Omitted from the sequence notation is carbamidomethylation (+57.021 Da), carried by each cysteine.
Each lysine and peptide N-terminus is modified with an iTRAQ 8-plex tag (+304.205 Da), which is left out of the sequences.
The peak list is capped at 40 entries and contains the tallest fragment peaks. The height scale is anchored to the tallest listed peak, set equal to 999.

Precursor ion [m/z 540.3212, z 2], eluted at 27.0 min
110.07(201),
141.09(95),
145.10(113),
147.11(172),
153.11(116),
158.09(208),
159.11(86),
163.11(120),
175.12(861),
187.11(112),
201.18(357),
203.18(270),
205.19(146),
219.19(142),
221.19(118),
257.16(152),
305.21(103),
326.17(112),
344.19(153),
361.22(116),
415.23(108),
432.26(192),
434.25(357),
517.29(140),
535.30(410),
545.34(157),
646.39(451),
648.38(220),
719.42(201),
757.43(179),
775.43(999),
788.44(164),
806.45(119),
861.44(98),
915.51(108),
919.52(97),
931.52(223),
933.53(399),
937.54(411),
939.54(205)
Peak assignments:
- 175.12: y1
- 361.22: y3
- 432.26: y4
- 545.34: y5
- 646.39: y6
- 434.25: b1
- 535.30: b2
- 648.38: b3
- 719.42: b4
- 806.45: b5
- 158.09: y1-NH3
- 257.16: y2-NH3
- 344.19: y3-NH3
- 415.23: y4-NH3
- 517.29: b2-H2O
- 788.44: b5-H2O
- 159.11: int SV-CO
- 187.11: int SV
- 305.21: tag ion
Proposed sequence: ETIASVR [99%]
Mods: only the fixed ones
Calculated monoisotopic mass: 1078.6289 Da
Mass error: -1.0 ppm
Bond coverage: 6 of 6
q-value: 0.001
Source protein: DNA-directed RNA polymerase II subunit RPB4 (POLR2D, A0A452G5K2)
Location: 78-84
Species: Capra hircus
Neutral mass: 1078.628 Da

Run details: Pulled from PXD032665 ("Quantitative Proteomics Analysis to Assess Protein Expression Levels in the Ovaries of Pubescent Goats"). Sample source (organism): Capra hircus. Sample details: strain: Anhui white goat; material: ovary; itraq mix: prepubertal and pubertal ovaries. The sample was digested using trypsin. Spectrometer: Q Exactive HF.